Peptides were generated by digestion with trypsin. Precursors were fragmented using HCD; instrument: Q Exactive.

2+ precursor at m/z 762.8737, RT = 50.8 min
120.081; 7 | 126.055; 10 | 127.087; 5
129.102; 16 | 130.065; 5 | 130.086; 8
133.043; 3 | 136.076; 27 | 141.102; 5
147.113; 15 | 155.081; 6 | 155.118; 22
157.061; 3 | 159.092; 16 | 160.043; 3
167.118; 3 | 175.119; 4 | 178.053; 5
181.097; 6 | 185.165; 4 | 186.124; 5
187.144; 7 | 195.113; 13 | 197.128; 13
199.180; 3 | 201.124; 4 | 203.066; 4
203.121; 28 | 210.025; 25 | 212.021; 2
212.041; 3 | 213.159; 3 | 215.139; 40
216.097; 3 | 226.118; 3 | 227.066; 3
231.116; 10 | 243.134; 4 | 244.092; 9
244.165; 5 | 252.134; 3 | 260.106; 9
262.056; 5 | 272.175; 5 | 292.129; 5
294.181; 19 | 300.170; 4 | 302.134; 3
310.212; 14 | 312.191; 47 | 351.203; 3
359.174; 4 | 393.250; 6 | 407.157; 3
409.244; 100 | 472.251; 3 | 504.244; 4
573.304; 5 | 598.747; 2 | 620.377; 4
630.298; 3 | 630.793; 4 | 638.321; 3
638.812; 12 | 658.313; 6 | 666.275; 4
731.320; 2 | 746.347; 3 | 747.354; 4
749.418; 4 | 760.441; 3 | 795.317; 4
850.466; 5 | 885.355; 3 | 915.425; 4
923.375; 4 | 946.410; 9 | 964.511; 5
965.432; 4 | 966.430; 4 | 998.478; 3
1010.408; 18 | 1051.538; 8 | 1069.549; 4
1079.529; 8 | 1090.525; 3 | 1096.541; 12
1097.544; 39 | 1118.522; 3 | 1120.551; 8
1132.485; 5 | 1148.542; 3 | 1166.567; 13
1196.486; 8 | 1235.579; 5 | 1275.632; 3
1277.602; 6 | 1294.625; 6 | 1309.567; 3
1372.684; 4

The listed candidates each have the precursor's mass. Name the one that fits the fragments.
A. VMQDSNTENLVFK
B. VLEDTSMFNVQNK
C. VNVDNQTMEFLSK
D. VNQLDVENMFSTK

Final answer: A, VMQDSNTENLVFK.

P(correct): 99%
Peaks accounted for:
* 147.11 = y1
* 294.18 = y2
* 393.25 = y3
* 620.38 = y5
* 749.42 = y6
* 850.47 = y7
* 964.51 = y8
* 1051.54 = y9
* 1166.57 = y10
* 1294.63 = y11
* 231.12 = b2
* 359.17 = b3
* 1132.49 = b10
* 129.10 = y1-H2O
* 130.09 = y1-NH3
* 1277.60 = y11-NH3
* 638.81 = y11-H2O++
* 203.12 = a2
* 120.08 = immonium F